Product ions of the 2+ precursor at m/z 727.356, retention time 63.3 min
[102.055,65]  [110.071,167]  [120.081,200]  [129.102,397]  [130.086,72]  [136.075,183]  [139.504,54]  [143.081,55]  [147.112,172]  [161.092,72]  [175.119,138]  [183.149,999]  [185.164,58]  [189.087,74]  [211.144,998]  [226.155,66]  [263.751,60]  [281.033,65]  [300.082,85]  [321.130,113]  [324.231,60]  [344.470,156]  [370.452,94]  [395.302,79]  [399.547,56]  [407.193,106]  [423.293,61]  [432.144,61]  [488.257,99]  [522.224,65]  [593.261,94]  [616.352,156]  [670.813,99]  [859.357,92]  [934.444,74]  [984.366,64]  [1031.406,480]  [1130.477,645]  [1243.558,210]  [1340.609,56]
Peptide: IPIVGDEHADMEK
Reliability: 99%
Modifications: none | Calculated mass: 1452.6919 Da | Share of listed intensity explained: 71% | Bonds covered: 9 of 12 | Protein: Valine--tRNA ligase (valS, Q8XCB3) | Residues whose order the peaks leave open: G5-D6, E7-H8, M11-E12
Matched peaks:
[102.055,65] [immonium E]  [110.071,167] [immonium H]  [120.081,200] [unknown]  [129.102,397] [y1-H2O]  [130.086,72] [y1-NH3]  [136.075,183] [unknown]  [139.504,54] [unknown]  [143.081,55] [unknown]  [147.112,172] [y1]  [161.092,72] [unknown]  [175.119,138] [unknown]  [183.149,999] [a2]  [185.164,58] [unknown]  [189.087,74] [unknown]  [211.144,998] [b2]  [226.155,66] [unknown]  [263.751,60] [unknown]  [281.033,65] [unknown]  [300.082,85] [unknown]  [321.130,113] [unknown]  [324.231,60] [b3]  [344.470,156] [unknown]  [370.452,94] [unknown]  [395.302,79] [a4]  [399.547,56] [unknown]  [407.193,106] [y3]  [423.293,61] [b4]  [432.144,61] [unknown]  [488.257,99] [unknown]  [522.224,65] [y4]  [593.261,94] [y5]  [616.352,156] [unknown]  [670.813,99] [y12^2+]  [859.357,92] [y7]  [934.444,74] [unknown]  [984.366,64] [unknown]  [1031.406,480] [y9]  [1130.477,645] [y10]  [1243.558,210] [y11]  [1340.609,56] [y12]

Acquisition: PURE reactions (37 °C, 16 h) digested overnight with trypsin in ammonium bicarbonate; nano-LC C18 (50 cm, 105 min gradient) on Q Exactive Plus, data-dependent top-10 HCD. Conditions of this sample: material: cell-free expression reaction (PURE system); time: 16 h at 37 °C; extract: tryptic digest. Protein cleavage by trypsin.